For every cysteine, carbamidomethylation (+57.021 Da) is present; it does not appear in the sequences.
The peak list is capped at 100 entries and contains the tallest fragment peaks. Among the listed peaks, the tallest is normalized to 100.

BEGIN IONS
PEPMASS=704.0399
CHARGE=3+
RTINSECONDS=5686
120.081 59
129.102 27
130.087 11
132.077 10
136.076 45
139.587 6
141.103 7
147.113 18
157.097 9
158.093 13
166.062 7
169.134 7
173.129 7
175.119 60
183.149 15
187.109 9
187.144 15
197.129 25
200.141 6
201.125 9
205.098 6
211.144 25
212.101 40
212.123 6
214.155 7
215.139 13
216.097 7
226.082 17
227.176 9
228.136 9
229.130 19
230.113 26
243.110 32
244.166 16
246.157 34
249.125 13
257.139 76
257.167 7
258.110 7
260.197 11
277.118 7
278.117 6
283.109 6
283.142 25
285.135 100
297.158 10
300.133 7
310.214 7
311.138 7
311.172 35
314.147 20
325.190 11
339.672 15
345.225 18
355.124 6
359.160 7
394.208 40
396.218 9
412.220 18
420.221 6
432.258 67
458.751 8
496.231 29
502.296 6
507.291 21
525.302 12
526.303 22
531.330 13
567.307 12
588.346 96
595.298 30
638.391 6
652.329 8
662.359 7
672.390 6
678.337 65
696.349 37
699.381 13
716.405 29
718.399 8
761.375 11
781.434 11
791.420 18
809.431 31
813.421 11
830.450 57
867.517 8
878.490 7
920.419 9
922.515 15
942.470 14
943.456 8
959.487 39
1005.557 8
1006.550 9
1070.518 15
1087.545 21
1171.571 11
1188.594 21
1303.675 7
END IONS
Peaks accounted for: 175.119 (y1 +R), 246.157 (y2 +A), 345.225 (y3 +V), 432.258 (y4 +S), 531.330 (y5 +V), 588.346 (y6 +G), 716.405 (y7 +Q), 830.450 (y8 +N), 959.487 (y9 +E), 1087.545 (y10 +Q), 1188.594 (y11 +T), 285.135 (b2 +HF), 496.231 (b4 +PN), 595.298 (b5 +V), 696.349 (b6 +T), 809.431 (b7 +I), 922.515 (b8 +L), 158.093 (y1-NH3), 229.130 (y2-NH3), 699.381 (y7-NH3), 813.421 (y8-NH3), 942.470 (y9-NH3), 1070.518 (y10-NH3), 1171.571 (y11-NH3), 678.337 (b6-H2O), 339.672 (b6-H2O^2+), 791.420 (b7-H2O), 396.218 (b7-H2O^2+), 1005.557 (b9-H2O), 567.307 (b10-H2O^2+), 257.139 (a2), 781.434 (a7), 129.102 (internal-GV-CO), 157.097 (internal-GV), 173.129 (internal-VT-CO), 187.109 (internal-VS), 187.144 (internal-TI-CO), 197.129 (internal-TI-H2O), 201.125 (internal-VT), 212.101 (internal-PN), 215.139 (internal-TI), 227.176 (internal-IL), 230.113 (internal-TQ), 243.110 (internal-NQ), 258.110 (internal-QE), 300.133 (internal-NQG), 311.172 (internal-PNV), 412.220 (internal-PNVT), 525.302 (internal-PNVTI), 638.391 (internal-PNVTIL), 120.081 (F immonium)
Proposed sequence: HFPNVTILTQENQGVSVAR
Match confidence: secure
Mods: none | Molecular formula: C92H148N28O29 | Theoretical neutral mass: 2109.0967 Da | Intensity explained: 71% | Backbone bonds with an ion: 16 of 18 | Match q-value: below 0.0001 | Measured neutral mass: 2109.098 Da | Order taken from the database: H1-F2, P3-N4

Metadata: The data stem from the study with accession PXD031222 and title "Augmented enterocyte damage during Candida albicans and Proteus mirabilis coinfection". The study's record names Candida albicans and Proteus mirabilis HI4320. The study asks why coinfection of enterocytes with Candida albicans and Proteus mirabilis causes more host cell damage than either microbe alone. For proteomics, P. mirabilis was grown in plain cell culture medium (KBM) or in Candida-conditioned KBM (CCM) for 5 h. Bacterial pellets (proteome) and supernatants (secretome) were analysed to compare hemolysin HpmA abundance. Sample details: strain: HI4320; medium: KBM cell culture medium; treatment: none (unconditioned medium); time: 5 h. Peptides were generated by digestion with trypsin. Instrument used: Q Exactive HF.